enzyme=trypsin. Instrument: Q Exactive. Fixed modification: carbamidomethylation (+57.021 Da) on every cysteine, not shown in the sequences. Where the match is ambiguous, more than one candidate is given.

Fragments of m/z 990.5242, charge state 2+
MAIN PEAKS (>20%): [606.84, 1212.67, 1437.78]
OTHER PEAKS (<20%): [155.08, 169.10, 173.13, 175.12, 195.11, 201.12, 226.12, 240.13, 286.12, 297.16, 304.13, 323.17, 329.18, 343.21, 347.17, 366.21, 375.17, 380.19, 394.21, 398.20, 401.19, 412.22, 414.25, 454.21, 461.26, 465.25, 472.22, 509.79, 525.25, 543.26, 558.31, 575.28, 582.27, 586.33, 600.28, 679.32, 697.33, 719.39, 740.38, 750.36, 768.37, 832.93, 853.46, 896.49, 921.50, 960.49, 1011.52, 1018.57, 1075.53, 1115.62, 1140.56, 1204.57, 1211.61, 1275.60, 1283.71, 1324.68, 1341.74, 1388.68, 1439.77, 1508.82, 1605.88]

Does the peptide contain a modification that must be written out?
Negative.

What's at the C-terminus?
R, that is, arginine.

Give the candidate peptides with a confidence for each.
ATMAPAPGAPPPPPLAEAPAR (99%)

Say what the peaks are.
155.08 b2-H2O+; 169.10 internal AP; 175.12 y1+; 195.11 internal PP; 226.12 internal APG; 240.13 internal APA; 286.12 b3-H2O+; 297.16 internal APGA; 304.13 b3+; 323.17 internal PAPG; 343.21 y3+; 347.17 a4+; 375.17 b4+; 394.21 internal PAPGA; 401.19 internal TMAP; 414.25 y4+; 454.21 b5-H2O+; 472.22 b5+; 509.79 y10++; 525.25 b6-H2O+; 543.26 b6+; 558.31 y11++; 606.84 y12++; 679.32 b8-H2O+; 697.33 b8+; 719.39 y15++; 740.38 a9+; 750.36 b9-H2O+; 768.37 b9+; 1018.57 y10+; 1115.62 y11+; 1212.67 y12+; 1283.71 y13+; 1508.82 y16+; 1605.88 y17+

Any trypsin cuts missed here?
None were missed.

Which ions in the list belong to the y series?
y1, y3, y4, y10, y11, y12, y13, y15, y16 and y17.